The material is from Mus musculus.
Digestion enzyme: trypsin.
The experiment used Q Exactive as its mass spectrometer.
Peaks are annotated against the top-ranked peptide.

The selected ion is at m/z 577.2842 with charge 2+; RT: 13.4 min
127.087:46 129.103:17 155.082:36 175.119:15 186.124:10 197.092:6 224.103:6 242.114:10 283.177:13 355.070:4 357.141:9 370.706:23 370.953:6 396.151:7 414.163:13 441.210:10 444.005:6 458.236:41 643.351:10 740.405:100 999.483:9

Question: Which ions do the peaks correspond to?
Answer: 127.087 [a2] | 155.082 [b2] | 175.119 [y1] | 186.124 [int. GK] | 224.103 [b3-H2O] | 242.114 [b3] | 283.177 [int. PGK] | 357.141 [int. PSGD] | 370.706 [y7 2+] | 396.151 [b5-H2O] | 414.163 [b5] | 441.210 [y4-NH3] | 458.236 [y4] | 643.351 [y6] | 740.405 [y7] | 999.483 [y10]

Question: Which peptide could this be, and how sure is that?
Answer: GPSGDPGKPGER
Probability correct: 99%

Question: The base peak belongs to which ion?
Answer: The ion y7 gives the peak at m/z 740.405; it corresponds to the last 7 residues (PGKPGER), charge 1+.

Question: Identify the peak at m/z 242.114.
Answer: Peak m/z 242.114 -> b3: the first 3 residues (GPS), charge 1+.

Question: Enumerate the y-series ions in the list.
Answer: y1, y4, y6, y7 and y10.